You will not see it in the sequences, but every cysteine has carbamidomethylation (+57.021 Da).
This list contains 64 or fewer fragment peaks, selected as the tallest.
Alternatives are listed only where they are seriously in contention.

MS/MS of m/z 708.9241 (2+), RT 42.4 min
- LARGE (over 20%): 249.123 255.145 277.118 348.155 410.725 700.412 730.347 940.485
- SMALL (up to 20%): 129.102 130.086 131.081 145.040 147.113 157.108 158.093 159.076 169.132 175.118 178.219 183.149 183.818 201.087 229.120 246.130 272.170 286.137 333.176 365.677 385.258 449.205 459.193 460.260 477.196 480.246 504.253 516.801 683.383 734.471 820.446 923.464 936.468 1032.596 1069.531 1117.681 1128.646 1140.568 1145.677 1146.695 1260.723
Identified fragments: 175.118 is y1; 272.170 is y2; 385.258 is y3; 734.471 is y6; 1260.723 is y11; 683.383 is b6; 820.446 is b7; 410.725 is b7^2+; 460.260 is b8^2+; 1032.596 is b9; 516.801 is b9^2+; 1145.677 is b10; 157.108 is y1-18; 158.093 is y1-17; 255.145 is y2-17; 1128.646 is b10-17; 1117.681 is a10; 700.412 is precursor-17^2+
Candidate sequences:
1. RVNAIEHVIIPR 0.99
Modifications: none
Molecular formula: C63H109N21O16
Cleavages seen: 7 of 11
From protein: V-type proton ATPase subunit D (ATP6V1D, Q9Y5K8)
Organism: Homo sapiens
Precursor neutral mass: 1415.834 Da
Probably co-isolated: FEAEPLPENTNR, 2+, precursor 708.84. Ions: 277.118 is b2; 348.155 is b3; 477.196 is b4; 504.253 is y4; 730.347 is y6; 940.485 is y8; 1069.531 is y9; 1140.568 is y10

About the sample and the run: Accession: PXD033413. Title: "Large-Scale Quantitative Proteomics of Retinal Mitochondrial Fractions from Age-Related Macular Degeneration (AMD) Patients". The origin of the sample is Homo sapiens. Recorded for this sample: material: retinal pigment epithelium, organelle-enriched fraction; clinical group: early AMD (Minnesota Grading System stage 2). For digestion, trypsin was used. These spectra were measured on Orbitrap Fusion Lumos.